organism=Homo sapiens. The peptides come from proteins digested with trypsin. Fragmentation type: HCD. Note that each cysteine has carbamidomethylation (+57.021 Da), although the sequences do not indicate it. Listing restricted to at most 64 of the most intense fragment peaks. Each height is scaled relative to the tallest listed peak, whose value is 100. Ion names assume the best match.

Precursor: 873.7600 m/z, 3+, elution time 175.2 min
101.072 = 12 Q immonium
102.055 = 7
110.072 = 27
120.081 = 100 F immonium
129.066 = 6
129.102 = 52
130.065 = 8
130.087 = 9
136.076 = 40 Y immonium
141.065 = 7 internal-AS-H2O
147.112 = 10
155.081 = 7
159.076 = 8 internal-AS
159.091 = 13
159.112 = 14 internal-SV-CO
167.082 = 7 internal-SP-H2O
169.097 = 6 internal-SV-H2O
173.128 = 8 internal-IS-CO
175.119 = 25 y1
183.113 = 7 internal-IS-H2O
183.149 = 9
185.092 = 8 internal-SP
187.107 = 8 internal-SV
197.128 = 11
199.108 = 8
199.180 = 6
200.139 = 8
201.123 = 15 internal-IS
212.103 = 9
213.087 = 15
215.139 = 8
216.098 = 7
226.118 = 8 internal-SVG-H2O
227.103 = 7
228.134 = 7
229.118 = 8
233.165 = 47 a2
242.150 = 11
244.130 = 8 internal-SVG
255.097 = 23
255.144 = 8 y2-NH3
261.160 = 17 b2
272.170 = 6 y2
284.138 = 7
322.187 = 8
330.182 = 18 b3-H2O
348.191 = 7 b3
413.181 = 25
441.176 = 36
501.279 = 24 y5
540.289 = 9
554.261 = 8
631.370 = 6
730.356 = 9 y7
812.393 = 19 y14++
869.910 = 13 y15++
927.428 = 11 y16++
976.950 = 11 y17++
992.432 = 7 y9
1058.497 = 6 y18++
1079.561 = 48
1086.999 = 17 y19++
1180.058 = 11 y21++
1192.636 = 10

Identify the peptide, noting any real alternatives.
FISVGYVDDTQFVRFDNDAASPR, probability 0.90

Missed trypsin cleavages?
1 found, after R14.

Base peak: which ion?
m/z 120.081 represents F immonium, namely the immonium ion of phenylalanine.

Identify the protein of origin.
HLA class I histocompatibility antigen, alpha chain E (HLA-E, P13747), residues 43 to 65.

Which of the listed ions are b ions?
b2 and b3.